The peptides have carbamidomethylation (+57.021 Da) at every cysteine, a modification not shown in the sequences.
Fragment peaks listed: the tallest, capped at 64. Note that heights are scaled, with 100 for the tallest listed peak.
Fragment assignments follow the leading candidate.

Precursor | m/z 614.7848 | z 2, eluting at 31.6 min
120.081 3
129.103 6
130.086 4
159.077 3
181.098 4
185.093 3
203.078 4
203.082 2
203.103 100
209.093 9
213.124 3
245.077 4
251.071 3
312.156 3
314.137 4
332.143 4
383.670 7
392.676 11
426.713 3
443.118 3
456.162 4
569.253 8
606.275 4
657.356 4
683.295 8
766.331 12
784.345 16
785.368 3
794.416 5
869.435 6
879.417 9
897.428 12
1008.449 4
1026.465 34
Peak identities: 203.10 y2 +PS | 332.14 y3 +E | 456.16 b4 | 569.25 b5 +I | 683.30 b6 +N | 784.35 b7 +T | 392.68 b7++ | 897.43 b8 +I | 1026.47 b9 +E | 185.09 y2-H2O | 314.14 y3-H2O | 766.33 b7-H2O | 383.67 b7-H2O++ | 879.42 b8-H2O | 1008.45 b9-H2O | 869.44 a8 | 606.28 precursor-NH3++ | 159.08 int(GT)
Matches:
1. HGTCINTIEPS 99%
Modified residues: only the fixed ones | Elemental formula: C50H81N15O19S | Calculated mass: 1227.5554 Da | Mass error: -0.3 ppm | Matched intensity: 80% | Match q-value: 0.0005 | Protein's organism: Aspergillus oryzae | Neutral mass: 1227.555 Da | Residues the ladder does not order: H1-C4, P10-S11

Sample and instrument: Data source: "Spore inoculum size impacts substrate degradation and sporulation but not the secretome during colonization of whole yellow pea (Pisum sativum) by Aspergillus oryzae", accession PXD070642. The study covers Lathyrus oleraceus and Aspergillus oryzae RIB40. Conditions of this sample: material: aqueous extract of colonized pea; time: 7 days; medium: whole yellow pea (solid-state fermentation). Protease used: trypsin. What were the spectra measured on? Orbitrap Exploris 480.